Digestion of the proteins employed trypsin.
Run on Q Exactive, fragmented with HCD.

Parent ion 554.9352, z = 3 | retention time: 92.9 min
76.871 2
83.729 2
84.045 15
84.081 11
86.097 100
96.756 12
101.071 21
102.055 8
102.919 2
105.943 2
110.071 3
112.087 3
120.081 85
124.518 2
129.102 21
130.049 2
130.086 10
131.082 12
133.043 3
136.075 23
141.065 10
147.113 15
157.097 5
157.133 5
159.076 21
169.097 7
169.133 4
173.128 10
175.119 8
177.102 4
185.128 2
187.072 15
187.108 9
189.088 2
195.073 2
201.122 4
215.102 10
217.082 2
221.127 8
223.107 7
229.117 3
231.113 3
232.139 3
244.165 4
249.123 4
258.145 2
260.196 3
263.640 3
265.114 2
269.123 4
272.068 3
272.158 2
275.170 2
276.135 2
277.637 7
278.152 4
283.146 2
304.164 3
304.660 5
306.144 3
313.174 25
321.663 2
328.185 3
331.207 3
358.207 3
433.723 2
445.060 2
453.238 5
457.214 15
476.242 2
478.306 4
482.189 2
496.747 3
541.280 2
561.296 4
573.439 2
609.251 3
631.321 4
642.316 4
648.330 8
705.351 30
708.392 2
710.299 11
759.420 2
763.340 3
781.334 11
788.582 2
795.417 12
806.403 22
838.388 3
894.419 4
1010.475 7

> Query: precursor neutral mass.
Subtract 1.00728 from the m/z and multiply the result by 3: 1661.784 Da.

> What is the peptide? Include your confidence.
{"ADRNPVSYEC[Carbamidomethyl]INPK": 0.99}

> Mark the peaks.
147.113 -> y1; 244.165 -> y2; 358.207 -> y3; 631.321 -> y5; 187.072 -> b2; 457.214 -> b4; 277.637 -> b5^2; 129.102 -> y1-H2O; 130.086 -> y1-NH3; 269.123 -> b5-NH3^2; 159.076 -> a2; 84.045 -> imm. E-H2O; 84.081 -> imm. K-NH3; 86.097 -> imm. L/I; 102.055 -> imm. E; 112.087 -> imm. R-NH3; 133.043 -> imm. C(cam); 136.075 -> imm. Y
Apparently also in the isolation window: VGFTGSTEVGR, charge 2, m/z 555.28; its peaks: 157.097 -> b2; 175.119 -> y1; 232.139 -> y2; 304.164 -> b3; 331.207 -> y3; 561.296 -> y5; 648.330 -> y6; 705.351 -> y7; 806.403 -> y8